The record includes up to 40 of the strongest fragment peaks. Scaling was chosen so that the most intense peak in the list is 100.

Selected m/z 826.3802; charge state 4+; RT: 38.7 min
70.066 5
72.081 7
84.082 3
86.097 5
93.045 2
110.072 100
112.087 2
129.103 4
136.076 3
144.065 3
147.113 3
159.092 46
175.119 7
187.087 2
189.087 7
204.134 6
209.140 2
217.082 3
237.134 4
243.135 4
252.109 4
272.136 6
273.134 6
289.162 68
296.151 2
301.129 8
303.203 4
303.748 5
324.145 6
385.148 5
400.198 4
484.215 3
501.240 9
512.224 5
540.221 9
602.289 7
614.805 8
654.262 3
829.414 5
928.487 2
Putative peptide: DTWHNSGSGPRPEQDSSHVHYVNLTPDNR
Estimated confidence: probable
Also possible: none found
Theoretical neutral mass: 3301.4885 Da
Mass error: +1.0 ppm
Intensity explained: 91%
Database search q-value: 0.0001
Species: Fructobacillus tropaeoli
Observed mass: 3301.492 Da
Ion assignments: immonium P = 70.066 | immonium V = 72.081 | immonium L/I = 86.097 | immonium H = 110.072 | immonium R-NH3 = 112.087 | immonium Y = 136.076 | immonium W = 159.092 | y1 = 175.119 | a2 = 189.087 | internal HV-CO = 209.140 | b2 = 217.082 | internal HV = 237.134 | internal HN = 252.109 | y2-NH3 = 272.136 | internal HY-CO = 273.134 | y2 = 289.162 | internal WH-CO = 296.151 | internal HY = 301.129 | internal WH = 324.145 | b3-H2O = 385.148 | internal VHY = 400.198 | y4-NH3 = 484.215 | y4 = 501.240 | a4 = 512.224 | b4 = 540.221 | y5 = 602.289 | y10++ = 614.805 | b5 = 654.262 | y7 = 829.414 | y8 = 928.487

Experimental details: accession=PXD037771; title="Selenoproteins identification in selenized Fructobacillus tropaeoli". This one is from Fructobacillus tropaeoli. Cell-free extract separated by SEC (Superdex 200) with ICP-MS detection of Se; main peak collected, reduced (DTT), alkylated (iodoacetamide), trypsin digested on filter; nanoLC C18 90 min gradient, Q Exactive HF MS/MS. Conditions of this sample: strain: CRL 2034; material: cell-free extract; medium: MRSf; time: 24 h growth; extract: size-exclusion chromatography selenium peak fraction, trypsin digest. The protease here was trypsin. Recorded with HCD fragmentation (instrument: Q Exactive HF).